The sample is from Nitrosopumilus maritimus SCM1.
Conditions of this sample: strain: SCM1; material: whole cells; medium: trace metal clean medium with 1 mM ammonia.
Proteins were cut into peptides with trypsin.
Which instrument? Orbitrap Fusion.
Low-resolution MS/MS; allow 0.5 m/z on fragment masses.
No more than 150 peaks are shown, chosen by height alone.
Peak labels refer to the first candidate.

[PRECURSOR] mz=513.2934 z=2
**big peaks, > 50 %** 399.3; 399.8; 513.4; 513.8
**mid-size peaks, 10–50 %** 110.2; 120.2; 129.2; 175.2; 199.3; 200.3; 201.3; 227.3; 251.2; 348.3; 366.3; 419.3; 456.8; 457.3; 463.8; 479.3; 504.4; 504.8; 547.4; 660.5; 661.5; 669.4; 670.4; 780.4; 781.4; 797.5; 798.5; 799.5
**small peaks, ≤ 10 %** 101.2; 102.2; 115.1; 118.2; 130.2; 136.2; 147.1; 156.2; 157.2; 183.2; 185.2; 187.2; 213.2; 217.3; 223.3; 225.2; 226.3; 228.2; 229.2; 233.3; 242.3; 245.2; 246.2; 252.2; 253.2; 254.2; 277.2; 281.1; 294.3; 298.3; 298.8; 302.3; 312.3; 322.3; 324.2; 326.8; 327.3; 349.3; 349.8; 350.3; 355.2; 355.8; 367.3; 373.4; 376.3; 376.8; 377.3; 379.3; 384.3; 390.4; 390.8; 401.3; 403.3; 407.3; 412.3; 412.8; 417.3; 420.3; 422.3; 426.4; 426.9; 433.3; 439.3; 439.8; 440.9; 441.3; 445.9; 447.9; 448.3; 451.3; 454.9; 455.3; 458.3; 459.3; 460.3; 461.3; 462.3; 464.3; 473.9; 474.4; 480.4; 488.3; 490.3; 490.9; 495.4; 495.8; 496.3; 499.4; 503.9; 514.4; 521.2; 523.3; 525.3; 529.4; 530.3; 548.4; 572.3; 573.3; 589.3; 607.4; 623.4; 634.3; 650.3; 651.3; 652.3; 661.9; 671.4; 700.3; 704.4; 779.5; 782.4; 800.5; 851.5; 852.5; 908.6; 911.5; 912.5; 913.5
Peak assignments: 118.2 -> y1 +V | 175.2 -> y2 +G | 322.3 -> y3 +F | 419.3 -> y4 +P | 547.4 -> y5 +K | 660.5 -> y6 +I | 797.5 -> y7 +H | 399.3 -> y7^2 | 912.5 -> y8 +D | 456.8 -> y8^2 | 229.2 -> b2 +LD | 366.3 -> b3 +H | 479.3 -> b4 +I | 607.4 -> b5 +K | 704.4 -> b6 +P | 851.5 -> b7 +F | 426.4 -> b7^2 | 908.6 -> b8 +G | 454.9 -> b8^2 | 348.3 -> b3-H2O | 461.3 -> b4-H2O | 201.3 -> a2 | 504.4 -> parent-H2O^2 | 110.2 -> H immonium | 120.2 -> F immonium | 367.3 -> b3+i | 420.3 -> y4+i | 480.4 -> b4+i | 548.4 -> y5+i | 661.5 -> y6+i | 852.5 -> b7+i
Match: LDHIKPFGV 0.99
Modifications: none; Molecular formula: C49H76N12O12; Precursor error: +1.6 ppm; Protein match: Large ribosomal subunit protein eL21 (rpl21e, A9A3L8); Residues: 91-99; Neutral mass: 1024.572 Da; Order not fixed by the main ion series: none